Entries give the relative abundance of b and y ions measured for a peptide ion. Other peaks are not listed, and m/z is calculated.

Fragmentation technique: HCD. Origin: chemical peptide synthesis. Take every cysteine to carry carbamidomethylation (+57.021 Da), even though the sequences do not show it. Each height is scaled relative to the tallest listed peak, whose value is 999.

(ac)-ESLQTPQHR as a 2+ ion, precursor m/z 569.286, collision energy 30
m=175.119 h=210 <y1>
m=259.092 h=440 <b2>
m=312.178 h=130 <y2>
m=319.672 h=30 <y5²⁺>
m=372.177 h=230 <b3>
m=383.701 h=70 <y6²⁺>
m=440.236 h=130 <y3>
m=482.230 h=40 <b8²⁺>
m=483.759 h=350 <y8²⁺>
m=500.235 h=70 <b4>
m=537.289 h=999 <y4>
m=601.283 h=90 <b5>
m=638.337 h=819 <y5>
m=766.395 h=709 <y6>
m=879.480 h=100 <y7>
m=963.453 h=30 <b8>
m=966.512 h=130 <y8>

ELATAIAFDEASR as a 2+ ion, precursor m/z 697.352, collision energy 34
m=175.119 h=480 <y1>
m=243.134 h=300 <b2>
m=262.151 h=50 <y2>
m=314.171 h=150 <b3>
m=333.188 h=150 <y3>
m=415.219 h=70 <b4>
m=462.231 h=719 <y4>
m=486.256 h=130 <b5>
m=577.258 h=490 <y5>
m=724.326 h=569 <y6>
m=795.363 h=999 <y7>
m=908.447 h=669 <y8>
m=979.484 h=420 <y9>
m=1080.532 h=260 <y10>
m=1151.569 h=210 <y11>

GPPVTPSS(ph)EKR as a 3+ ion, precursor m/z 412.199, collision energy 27
m=155.081 h=939 <b2>
m=175.119 h=240 <y1>
m=252.134 h=70 <b3>
m=303.214 h=220 <y2>
m=392.173 h=80 <y6²⁺>
m=442.697 h=250 <y7²⁺>
m=452.250 h=210 <b5>
m=540.758 h=999 <y9²⁺>
m=783.340 h=230 <y6>
m=884.387 h=200 <y7>
m=983.456 h=40 <y8>

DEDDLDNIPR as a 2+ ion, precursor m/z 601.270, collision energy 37
m=175.119 h=969 <y1>
m=245.077 h=669 <b2>
m=272.172 h=999 <y2>
m=360.104 h=200 <b3>
m=385.256 h=180 <y3>
m=475.131 h=160 <b4>
m=499.299 h=849 <y4>
m=614.326 h=789 <y5>
m=727.410 h=569 <y6>
m=842.437 h=450 <y7>
m=957.464 h=739 <y8>

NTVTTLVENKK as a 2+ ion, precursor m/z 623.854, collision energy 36
m=147.113 h=50 <y1>
m=216.098 h=749 <b2>
m=275.208 h=100 <y2>
m=315.166 h=150 <b3>
m=389.251 h=310 <y3>
m=466.774 h=60 <y8²⁺>
m=516.308 h=40 <y9²⁺>
m=518.293 h=310 <y4>
m=617.362 h=370 <y5>
m=730.446 h=330 <y6>
m=831.493 h=430 <y7>
m=932.541 h=999 <y8>
m=972.500 h=80 <b9>
m=1031.609 h=450 <y9>

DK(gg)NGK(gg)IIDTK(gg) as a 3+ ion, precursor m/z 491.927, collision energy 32
m=261.156 h=999 <y1>
m=295.661 h=30 <y4²⁺>
m=358.172 h=270 <b2>
m=362.203 h=779 <y2>
m=386.191 h=170 <b5²⁺>
m=442.733 h=70 <b6²⁺>
m=472.215 h=220 <b3>
m=477.230 h=440 <y3>
m=501.783 h=40 <y7²⁺>
m=529.237 h=130 <b4>
m=556.788 h=50 <b8²⁺>
m=590.314 h=250 <y4>
m=703.398 h=80 <y5>
m=771.374 h=460 <b5>
m=884.458 h=470 <b6>
m=945.536 h=40 <y6>
m=1002.558 h=130 <y7>

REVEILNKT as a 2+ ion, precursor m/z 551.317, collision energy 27
m=120.066 h=82 <y1>
m=248.160 h=505 <y2>
m=286.151 h=31 <b2>
m=314.177 h=31 <b5²⁺>
m=362.203 h=237 <y3>
m=370.719 h=51 <b6²⁺>
m=385.219 h=62 <b3>
m=427.740 h=10 <b7²⁺>
m=475.287 h=82 <y4>
m=491.788 h=144 <b8²⁺>
m=514.262 h=330 <b4>
m=588.372 h=41 <y5>
m=627.346 h=731 <b5>
m=740.430 h=999 <b6>
m=854.473 h=865 <b7>
m=982.568 h=51 <b8>

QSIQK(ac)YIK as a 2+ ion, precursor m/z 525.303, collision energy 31
m=147.113 h=959 <y1>
m=216.098 h=180 <b2>
m=260.197 h=400 <y2>
m=329.182 h=150 <b3>
m=361.216 h=90 <y5²⁺>
m=417.758 h=150 <y6²⁺>
m=423.260 h=480 <y3>
m=457.241 h=120 <b4>
m=593.366 h=999 <y4>
m=627.346 h=30 <b5>
m=721.424 h=899 <y5>
m=790.409 h=50 <b6>
m=834.508 h=589 <y6>
m=903.493 h=40 <b7>
m=921.540 h=340 <y7>